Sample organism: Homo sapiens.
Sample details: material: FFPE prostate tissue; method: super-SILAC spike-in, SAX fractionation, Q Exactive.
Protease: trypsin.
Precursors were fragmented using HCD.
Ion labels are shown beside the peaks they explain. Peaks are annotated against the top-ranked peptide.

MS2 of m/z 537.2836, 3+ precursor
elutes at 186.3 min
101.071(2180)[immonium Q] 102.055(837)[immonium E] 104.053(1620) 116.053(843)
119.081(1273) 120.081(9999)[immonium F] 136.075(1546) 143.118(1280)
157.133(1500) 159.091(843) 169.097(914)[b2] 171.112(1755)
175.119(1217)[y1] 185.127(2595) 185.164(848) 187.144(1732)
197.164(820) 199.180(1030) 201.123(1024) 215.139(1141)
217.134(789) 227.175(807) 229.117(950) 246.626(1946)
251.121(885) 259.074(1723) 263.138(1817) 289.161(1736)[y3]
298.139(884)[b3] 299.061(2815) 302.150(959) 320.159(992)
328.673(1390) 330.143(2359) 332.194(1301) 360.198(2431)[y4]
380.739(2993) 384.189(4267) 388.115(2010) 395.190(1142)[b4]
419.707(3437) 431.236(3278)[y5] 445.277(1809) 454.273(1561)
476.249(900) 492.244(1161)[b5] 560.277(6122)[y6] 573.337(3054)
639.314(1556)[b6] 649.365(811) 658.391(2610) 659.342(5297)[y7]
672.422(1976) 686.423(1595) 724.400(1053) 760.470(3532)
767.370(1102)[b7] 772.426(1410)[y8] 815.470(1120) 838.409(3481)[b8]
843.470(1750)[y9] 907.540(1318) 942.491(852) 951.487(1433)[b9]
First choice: PAEPPFQALVEAAGGR - 0.99
Modifications: none | Molecular formula: C72H112N20O22 | Theoretical neutral mass: 1608.8260 Da | Precursor error: +1.8 ppm | Bonds covered: 13 of 15 | Source protein: Uncharacterized protein C2orf72 (C2orf72, A6NCS6) | Organism: Homo sapiens | Order taken from the database: P1-A2